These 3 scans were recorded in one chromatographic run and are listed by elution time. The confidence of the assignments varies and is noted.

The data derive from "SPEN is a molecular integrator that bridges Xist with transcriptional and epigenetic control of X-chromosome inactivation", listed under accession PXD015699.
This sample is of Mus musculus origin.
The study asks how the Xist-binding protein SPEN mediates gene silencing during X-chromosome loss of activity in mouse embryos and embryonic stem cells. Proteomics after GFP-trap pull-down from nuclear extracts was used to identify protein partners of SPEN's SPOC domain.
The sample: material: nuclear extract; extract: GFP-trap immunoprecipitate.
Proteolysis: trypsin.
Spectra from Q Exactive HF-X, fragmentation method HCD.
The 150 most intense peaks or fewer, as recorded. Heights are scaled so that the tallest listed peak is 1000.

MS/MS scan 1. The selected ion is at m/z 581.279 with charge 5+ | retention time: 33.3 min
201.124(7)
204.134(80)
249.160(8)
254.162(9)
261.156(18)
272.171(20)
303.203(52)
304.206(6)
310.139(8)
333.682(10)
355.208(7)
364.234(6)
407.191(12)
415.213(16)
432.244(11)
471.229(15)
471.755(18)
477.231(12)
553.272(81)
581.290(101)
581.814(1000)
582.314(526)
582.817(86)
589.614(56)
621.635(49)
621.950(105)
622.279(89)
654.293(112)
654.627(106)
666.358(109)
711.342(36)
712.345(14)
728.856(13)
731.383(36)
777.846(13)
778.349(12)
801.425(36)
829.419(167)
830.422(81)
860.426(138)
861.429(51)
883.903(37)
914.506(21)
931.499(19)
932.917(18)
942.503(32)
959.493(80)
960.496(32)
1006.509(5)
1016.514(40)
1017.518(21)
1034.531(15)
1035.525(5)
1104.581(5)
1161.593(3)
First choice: RPPSDLYLPPPDHGTPARGS(+79.97)PHSEGGK
Confidence: 75%
Other candidates: RPPSDLYLPPPDHGT(+79.97)PARGSPHSEGGK, probability 10%; other, probability 15%
Neutral mass: 2901.359 Da
Peak identities for the first candidate: 204.134 y2, 261.156 y3, 477.231 y5, 711.342 y7, 777.846 y15(2+), 654.293 y19(3+), 254.162 b2, 553.272 b5, 666.358 b6, 333.682 b6(2+), 829.419 b7, 415.213 b7(2+), 942.503 b8, 471.755 b8(2+), 728.856 y15-H3PO4(2+), 801.425 a7, 914.506 a8, 310.139 internal-PPD, 407.191 internal-PPPD, 654.627 y19(3+) iso1, 712.345 y7 iso1, 778.349 y15(2+) iso1, 830.422 b7 iso1

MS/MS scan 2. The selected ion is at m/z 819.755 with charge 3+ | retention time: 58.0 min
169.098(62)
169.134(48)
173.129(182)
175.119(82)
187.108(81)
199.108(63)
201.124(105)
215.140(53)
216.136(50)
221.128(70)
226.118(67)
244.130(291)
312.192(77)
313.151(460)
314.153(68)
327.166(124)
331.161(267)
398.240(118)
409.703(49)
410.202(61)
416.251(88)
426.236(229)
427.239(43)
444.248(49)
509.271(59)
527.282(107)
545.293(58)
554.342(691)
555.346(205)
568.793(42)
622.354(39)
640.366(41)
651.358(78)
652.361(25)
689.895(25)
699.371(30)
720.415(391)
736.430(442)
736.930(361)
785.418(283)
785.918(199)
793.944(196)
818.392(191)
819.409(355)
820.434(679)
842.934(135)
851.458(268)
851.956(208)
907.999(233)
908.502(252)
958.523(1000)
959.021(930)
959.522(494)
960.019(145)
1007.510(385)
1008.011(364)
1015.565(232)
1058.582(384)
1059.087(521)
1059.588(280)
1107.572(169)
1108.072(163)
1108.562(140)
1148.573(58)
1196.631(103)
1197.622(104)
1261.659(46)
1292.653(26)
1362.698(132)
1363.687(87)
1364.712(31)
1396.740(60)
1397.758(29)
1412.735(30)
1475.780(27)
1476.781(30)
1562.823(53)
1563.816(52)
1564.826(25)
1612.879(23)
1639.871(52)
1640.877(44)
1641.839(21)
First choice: SGVSITIDDPVRTAQVPS(+79.97)PPRGK
Confidence: 90%
Mods: phosphorylation on S18
Intensity explained: 76%
Neutral mass: 2456.243 Da
Peak identities: 554.342 y5, 409.703 y7(2+), 785.418 y14(2+), 842.934 y15(2+), 1007.510 y18(2+), 1107.572 y20(2+), 244.130 b3, 331.161 b4, 444.248 b5, 545.293 b6, 1412.735 b14, 1639.871 b16, 187.108 y2-NH3, 720.415 y7-H3PO4, 736.430 y14-H3PO4(2+), 793.944 y15-H3PO4(2+), 851.458 y16-H3PO4(2+), 907.999 y17-H3PO4(2+), 958.523 y18-H3PO4(2+), 1058.582 y20-H3PO4(2+), 226.118 b3-H2O, 313.151 b4-H2O, 426.236 b5-H2O, 527.282 b6-H2O, 640.366 b7-H2O, 216.136 a3, 416.251 a5, 173.129 internal-SI-CO, 201.124 internal-SI, 215.140 internal-IT, 314.153 b4-H2O iso1, 427.239 b5-H2O iso1, 555.346 y5 iso1, 736.930 y14-H3PO4(2+) iso1, 785.918 y14(2+) iso1, 851.956 y16-H3PO4(2+) iso1, 908.502 y17-H3PO4(2+) iso1, 959.021 y18-H3PO4(2+) iso1, 959.522 y18-H3PO4(2+) iso2, 960.019 y18-H3PO4(2+) iso3, 1008.011 y18(2+) iso1, 1059.087 y20-H3PO4(2+) iso1, 1059.588 y20-H3PO4(2+) iso2, 1108.072 y20(2+) iso1, 1640.877 b16 iso1

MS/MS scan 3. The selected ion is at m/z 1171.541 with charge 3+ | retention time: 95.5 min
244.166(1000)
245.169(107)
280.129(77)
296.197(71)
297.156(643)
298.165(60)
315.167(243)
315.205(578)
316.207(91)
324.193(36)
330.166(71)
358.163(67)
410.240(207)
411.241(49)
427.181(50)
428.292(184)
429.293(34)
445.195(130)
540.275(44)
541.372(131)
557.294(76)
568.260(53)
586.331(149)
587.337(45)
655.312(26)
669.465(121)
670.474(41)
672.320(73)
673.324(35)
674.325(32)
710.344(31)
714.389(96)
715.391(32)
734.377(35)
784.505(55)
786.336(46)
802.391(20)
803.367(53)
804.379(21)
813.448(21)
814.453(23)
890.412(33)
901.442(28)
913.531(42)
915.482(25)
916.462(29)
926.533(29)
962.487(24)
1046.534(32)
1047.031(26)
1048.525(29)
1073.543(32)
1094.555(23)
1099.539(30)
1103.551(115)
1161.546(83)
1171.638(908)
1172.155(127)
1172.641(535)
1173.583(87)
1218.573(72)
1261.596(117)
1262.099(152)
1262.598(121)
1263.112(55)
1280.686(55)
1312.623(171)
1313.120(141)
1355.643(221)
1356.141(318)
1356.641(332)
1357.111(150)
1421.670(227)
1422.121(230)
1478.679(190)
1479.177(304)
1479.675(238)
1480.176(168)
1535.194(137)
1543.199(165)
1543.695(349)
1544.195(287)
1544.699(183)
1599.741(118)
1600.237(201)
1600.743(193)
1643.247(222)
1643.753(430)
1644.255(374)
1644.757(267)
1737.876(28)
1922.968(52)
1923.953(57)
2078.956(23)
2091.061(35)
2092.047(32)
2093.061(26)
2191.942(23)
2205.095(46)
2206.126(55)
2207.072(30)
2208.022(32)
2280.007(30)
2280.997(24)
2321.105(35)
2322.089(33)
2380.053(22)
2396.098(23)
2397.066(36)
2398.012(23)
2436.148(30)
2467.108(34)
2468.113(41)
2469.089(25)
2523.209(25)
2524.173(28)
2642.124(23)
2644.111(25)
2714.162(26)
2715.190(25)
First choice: unknown
Neutral mass: 3511.601 Da